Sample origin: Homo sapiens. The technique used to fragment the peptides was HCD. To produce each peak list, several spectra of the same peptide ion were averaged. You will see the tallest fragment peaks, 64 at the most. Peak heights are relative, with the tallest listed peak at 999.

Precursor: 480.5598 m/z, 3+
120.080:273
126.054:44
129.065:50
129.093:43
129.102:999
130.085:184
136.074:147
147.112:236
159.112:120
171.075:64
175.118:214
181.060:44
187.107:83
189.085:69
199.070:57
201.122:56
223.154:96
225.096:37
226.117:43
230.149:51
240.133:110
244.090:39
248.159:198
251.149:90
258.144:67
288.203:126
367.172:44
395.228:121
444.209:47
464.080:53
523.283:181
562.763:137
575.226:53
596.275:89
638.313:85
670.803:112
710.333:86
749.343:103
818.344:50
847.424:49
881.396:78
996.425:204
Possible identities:
#1 VSEKDDQDGAFTK (99%)
Formula: C60H94N16O25
Share of listed intensity explained: 68%
Backbone bonds with an ion: 10 of 12
Protein match: Bleomycin hydrolase (BLMH, Q13867)
Residues: 379-391
Annotated peaks:
120.080:273 <immonium F>
126.054:44 <n/a>
129.065:50 <int GA>
129.093:43 <n/a>
129.102:999 <y1-H2O>
130.085:184 <y1-NH3>
136.074:147 <n/a>
147.112:236 <y1>
159.112:120 <a2>
171.075:64 <n/a>
175.118:214 <n/a>
181.060:44 <n/a>
187.107:83 <b2>
189.085:69 <n/a>
199.070:57 <n/a>
201.122:56 <n/a>
223.154:96 <n/a>
225.096:37 <n/a>
226.117:43 <n/a>
230.149:51 <y2-H2O>
240.133:110 <int EK-H2O>
244.090:39 <int DQ>
248.159:198 <y2>
251.149:90 <n/a>
258.144:67 <int EK>
288.203:126 <n/a>
367.172:44 <n/a>
395.228:121 <y3>
444.209:47 <n/a>
464.080:53 <n/a>
523.283:181 <y5>
562.763:137 <y10++>
575.226:53 <n/a>
596.275:89 <n/a>
638.313:85 <y6>
670.803:112 <y12++>
710.333:86 <n/a>
749.343:103 <y7-NH3>
818.344:50 <n/a>
847.424:49 <n/a>
881.396:78 <y8>
996.425:204 <y9>